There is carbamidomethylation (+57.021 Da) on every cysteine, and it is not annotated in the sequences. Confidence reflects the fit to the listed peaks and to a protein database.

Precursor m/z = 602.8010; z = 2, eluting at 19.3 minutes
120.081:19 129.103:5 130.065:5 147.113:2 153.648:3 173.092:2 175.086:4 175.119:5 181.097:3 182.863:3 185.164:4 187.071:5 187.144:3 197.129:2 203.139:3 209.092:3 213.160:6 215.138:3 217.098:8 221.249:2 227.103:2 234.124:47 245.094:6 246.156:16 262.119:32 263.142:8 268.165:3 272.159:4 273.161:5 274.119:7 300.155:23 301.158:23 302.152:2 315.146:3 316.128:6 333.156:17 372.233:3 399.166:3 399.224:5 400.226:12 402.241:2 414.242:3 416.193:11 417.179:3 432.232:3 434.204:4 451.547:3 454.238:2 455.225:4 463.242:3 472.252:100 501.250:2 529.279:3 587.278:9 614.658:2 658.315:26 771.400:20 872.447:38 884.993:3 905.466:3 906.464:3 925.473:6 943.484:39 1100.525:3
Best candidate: NFATIADPEAR
ID confidence: 0.99
Other candidates: nothing close
Mods: none
Elemental formula: C52H81N15O18
Theoretical neutral mass: 1203.5884 Da
Precursor mass error: -0.8 ppm
Intensity explained: 75%
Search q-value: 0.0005
Observed mass: 1203.587 Da
Specificity: one end was not made by the enzyme
Interpreted peaks: 472.252 is y4, 234.124 is a2, 943.484 is y9, 872.447 is y8, 262.119 is b2, 658.315 is y6, 300.155 is int(IAD), 771.400 is y7, 120.081 is imm. F, 333.156 is b3, 246.156 is y2, 416.193 is b4-H2O, 587.278 is y5, 925.473 is y9-H2O, 316.128 is b3-NH3, 245.094 is b2-NH3, 175.119 is y1, 187.071 is int(AD), 455.225 is y4-NH3, 434.204 is b4, 209.092 is int(PE-H2O), 187.144 is int(TI-CO), 315.146 is b3-H2O, 215.138 is int(TI), 417.179 is b4-NH3, 463.242 is y9-H2O(2+), 529.279 is b5-H2O, 173.092 is int(AT), 454.238 is y4-H2O, 227.103 is int(PE), 197.129 is int(TI-H2O)

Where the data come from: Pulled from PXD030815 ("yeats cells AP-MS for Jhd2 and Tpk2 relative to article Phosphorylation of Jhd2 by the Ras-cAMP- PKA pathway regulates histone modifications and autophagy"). The sample analysed here came from Saccharomyces cerevisiae. The proteins were cleaved with trypsin. Setup: Q Exactive HF, HCD.